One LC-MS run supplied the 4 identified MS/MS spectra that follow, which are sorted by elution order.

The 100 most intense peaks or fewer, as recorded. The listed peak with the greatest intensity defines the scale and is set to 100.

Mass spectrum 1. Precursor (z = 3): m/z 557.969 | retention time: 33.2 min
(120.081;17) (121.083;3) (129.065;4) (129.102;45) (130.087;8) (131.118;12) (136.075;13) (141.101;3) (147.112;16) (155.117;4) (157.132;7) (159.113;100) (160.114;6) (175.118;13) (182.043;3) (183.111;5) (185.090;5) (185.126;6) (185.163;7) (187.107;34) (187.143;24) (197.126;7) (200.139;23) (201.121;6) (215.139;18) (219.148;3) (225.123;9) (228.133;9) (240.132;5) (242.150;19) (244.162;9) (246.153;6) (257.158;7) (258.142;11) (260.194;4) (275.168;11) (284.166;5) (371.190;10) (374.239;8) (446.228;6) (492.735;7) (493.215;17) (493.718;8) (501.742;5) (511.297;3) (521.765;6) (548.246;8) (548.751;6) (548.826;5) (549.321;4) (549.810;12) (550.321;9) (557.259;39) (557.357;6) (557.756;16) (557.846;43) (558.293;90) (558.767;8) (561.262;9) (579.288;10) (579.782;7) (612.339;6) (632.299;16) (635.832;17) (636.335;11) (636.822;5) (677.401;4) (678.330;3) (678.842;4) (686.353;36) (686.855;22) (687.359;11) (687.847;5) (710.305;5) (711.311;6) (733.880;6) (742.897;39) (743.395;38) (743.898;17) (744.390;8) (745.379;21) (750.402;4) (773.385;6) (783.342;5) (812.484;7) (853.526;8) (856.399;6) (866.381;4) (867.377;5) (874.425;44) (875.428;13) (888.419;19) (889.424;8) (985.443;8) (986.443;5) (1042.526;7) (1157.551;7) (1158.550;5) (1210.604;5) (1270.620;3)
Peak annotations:
y1-H2O+	129.102
y1-NH3+	130.087
y1+	147.112
a2+	159.113
a2+ iso1	160.114
b2+	187.107
y2-H2O+	257.158
y2-NH3+	258.142
y2+	275.168
y3+	374.239
y4+	511.297
b10-NH3++	521.765
y10++	579.288
y5+	612.339
y11++	635.832
y11++ iso1	636.335
y12++	686.353
y12++ iso1	686.855
y12++ iso2	687.359
y13-H2O++	733.880
y13++	742.897
y13++ iso1	743.395
y13++ iso2	743.898
y9+	1042.526
y10+	1157.551
y10+ iso1	1158.550
Peptide call: SVITLDGNKMTHVQK via the M+1 peak
Confidence: 0.99
Cleavages seen: 10 of 14 | From protein: Fatty acid-binding protein, muscle (100120312, A0A7M7G8K8)

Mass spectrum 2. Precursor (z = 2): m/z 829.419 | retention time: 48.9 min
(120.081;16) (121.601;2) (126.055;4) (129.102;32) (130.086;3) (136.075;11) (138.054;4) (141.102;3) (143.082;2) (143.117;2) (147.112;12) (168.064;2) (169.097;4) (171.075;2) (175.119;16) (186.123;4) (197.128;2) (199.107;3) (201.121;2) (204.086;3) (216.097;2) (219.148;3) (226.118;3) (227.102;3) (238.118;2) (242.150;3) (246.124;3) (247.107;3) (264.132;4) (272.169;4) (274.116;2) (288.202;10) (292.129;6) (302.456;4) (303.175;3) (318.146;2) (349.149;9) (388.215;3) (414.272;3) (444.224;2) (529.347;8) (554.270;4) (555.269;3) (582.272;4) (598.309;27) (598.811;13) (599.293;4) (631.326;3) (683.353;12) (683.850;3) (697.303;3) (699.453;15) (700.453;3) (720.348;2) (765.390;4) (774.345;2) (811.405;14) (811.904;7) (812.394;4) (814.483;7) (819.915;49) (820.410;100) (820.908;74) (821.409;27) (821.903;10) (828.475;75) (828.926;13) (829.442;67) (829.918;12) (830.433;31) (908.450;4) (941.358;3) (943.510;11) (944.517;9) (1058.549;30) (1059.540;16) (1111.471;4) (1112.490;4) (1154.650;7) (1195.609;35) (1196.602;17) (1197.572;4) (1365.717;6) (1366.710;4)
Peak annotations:
Imm-Y	136.075
y1+	175.119
int. LQ	242.150
a2+	264.132
b2-H2O+	274.116
b2+	292.129
y2+	303.175
b3+	349.149
b4-H2O+	444.224
y4+	529.347
b5-NH3+	582.272
y10++	598.309
y10++ iso1	598.811
b5+	599.293
y12++	683.353
y12++ iso1	683.850
b6-NH3+	697.303
y6+	699.453
y6+ iso1	700.453
y7+	814.483
precursor-H2O++	819.915
precursor-NH3++	820.410
precursor-NH3++ iso1	820.908
precursor-NH3++ iso2	821.409
precursor++	828.926
b8-NH3+	941.358
y8+	943.510
y8+ iso1	944.517
y9+	1058.549
b10-NH3+	1111.471
y10+	1195.609
y10+ iso1	1196.602
y12+	1365.717
y12+ iso1	1366.710
Peptide call: QYGIHDEDAVILQR via the M+1 peak
Confidence: 0.99
Cleavages seen: 10 of 13

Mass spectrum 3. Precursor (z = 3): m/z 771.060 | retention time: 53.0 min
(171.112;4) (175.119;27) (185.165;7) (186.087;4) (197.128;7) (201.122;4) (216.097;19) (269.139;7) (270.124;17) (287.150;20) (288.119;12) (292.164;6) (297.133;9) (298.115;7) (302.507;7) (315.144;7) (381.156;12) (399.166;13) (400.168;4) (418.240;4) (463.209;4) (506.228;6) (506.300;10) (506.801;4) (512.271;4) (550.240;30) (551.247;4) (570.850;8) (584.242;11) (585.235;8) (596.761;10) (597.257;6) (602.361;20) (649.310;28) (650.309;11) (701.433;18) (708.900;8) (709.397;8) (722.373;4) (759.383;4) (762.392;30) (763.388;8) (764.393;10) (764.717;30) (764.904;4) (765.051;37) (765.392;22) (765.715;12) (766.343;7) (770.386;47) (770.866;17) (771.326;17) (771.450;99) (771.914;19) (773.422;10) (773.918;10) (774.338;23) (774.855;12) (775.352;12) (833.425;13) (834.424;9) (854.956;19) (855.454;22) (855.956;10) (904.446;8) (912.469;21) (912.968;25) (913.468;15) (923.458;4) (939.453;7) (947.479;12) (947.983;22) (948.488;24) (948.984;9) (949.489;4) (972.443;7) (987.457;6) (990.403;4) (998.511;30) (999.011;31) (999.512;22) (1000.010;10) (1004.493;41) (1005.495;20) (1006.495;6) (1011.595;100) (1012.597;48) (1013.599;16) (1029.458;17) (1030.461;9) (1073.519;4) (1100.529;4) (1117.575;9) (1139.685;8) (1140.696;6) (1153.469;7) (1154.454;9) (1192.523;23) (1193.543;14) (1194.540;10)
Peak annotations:
int. VA	171.112
y1+	175.119
a2+	287.150
int. TAD	288.119
int. YK	292.164
b2-H2O+	297.133
b2-NH3+	298.115
b2+	315.144
b3-NH3+	399.166
b3-NH3+ iso1	400.168
y3+	418.240
y9++	506.300
y9++ iso1	506.801
b5-H2O+	584.242
b5-NH3+	585.235
y5+	602.361
y6+	701.433
y12++	708.900
y12++ iso1	709.397
precursor-H2O+++	764.717
precursor-H2O+++ iso1	765.051
precursor-H2O+++ iso2	765.392
y13++	773.422
y13++ iso1	773.918
y14++	854.956
y14++ iso1	855.454
y14++ iso2	855.956
y15++	912.469
y15++ iso1	912.968
y15++ iso2	913.468
y16++	947.983
y16++ iso1	948.488
y16++ iso2	948.984
y16++ iso3	949.489
b8-H2O+	990.403
y17++	998.511
y17++ iso1	999.011
y17++ iso2	999.512
y17++ iso3	1000.010
y9+	1011.595
y9+ iso1	1012.597
y9+ iso2	1013.599
y10+	1139.685
y10+ iso1	1140.696
Peptide call: QWTADYENYKPNVVAIKDR via the M+1 peak
Confidence: 0.99
Cleavages seen: 12 of 18 | From protein: Uncharacterized protein (A0A7M7QMN3)

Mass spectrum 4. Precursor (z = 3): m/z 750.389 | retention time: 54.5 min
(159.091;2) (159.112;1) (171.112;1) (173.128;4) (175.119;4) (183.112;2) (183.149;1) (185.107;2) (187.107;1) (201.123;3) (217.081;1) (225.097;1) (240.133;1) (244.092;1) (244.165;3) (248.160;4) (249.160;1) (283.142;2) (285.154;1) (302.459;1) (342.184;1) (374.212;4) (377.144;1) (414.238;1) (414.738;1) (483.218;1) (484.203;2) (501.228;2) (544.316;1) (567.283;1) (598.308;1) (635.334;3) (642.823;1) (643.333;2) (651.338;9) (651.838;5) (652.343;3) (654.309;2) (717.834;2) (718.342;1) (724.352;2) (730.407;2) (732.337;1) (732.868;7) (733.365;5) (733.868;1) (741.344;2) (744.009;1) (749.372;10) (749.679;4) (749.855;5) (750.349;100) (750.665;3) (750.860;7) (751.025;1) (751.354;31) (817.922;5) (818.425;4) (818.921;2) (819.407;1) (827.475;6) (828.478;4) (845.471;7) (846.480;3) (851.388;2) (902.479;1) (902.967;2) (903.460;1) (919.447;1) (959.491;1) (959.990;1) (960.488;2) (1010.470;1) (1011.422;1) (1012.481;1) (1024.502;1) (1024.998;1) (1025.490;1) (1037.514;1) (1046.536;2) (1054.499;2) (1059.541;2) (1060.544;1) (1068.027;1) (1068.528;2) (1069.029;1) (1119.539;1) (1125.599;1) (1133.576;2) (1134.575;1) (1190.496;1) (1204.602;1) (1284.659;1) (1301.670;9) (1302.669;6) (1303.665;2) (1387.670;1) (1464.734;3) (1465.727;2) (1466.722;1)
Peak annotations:
int. GI	171.112
a2+	173.128
b2-H2O+	183.112
b2+	201.123
int. SE	217.081
int. EN	244.092
y2+	248.160
y2+ iso1	249.160
int. NGI	285.154
y8-H2O++	414.238
y8-H2O++ iso1	414.738
b5-H2O+	483.218
b5-NH3+	484.203
b5+	501.228
y11++	567.283
y6+	635.334
y13-NH3++	642.823
y13++	651.338
y13++ iso1	651.838
y13++ iso2	652.343
b7-NH3+	654.309
y14-NH3++	724.352
y7-H2O+	730.407
y14++	732.868
y14++ iso1	733.365
y14++ iso2	733.868
y16++	817.922
y16++ iso1	818.425
y16++ iso2	818.921
y8-H2O+	827.475
y8-H2O+ iso1	828.478
y8+	845.471
y8+ iso1	846.480
y18++	902.967
y20++	1024.502
y20++ iso1	1024.998
y10+	1046.536
y21++	1068.027
y21++ iso1	1068.528
y21++ iso2	1069.029
y11+	1133.576
y11+ iso1	1134.575
y12+	1204.602
y13-NH3+	1284.659
y13+	1301.670
y13+ iso1	1302.669
y13+ iso2	1303.665
y14+	1464.734
y14+ iso1	1465.727
y14+ iso2	1466.722
Peptide call: ISENGIGIYPASSNPLGSKDTK via the M+1 peak
Confidence: 0.99
Cleavages seen: 13 of 21 | From protein: RanBD1 domain-containing protein (100121592, A0A7M7G6J7)

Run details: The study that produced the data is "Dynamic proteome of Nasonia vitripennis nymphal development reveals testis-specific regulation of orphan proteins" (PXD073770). Species: Nasonia vitripennis. Digestion: trypsin. Mass spectrometer: Q Exactive HF.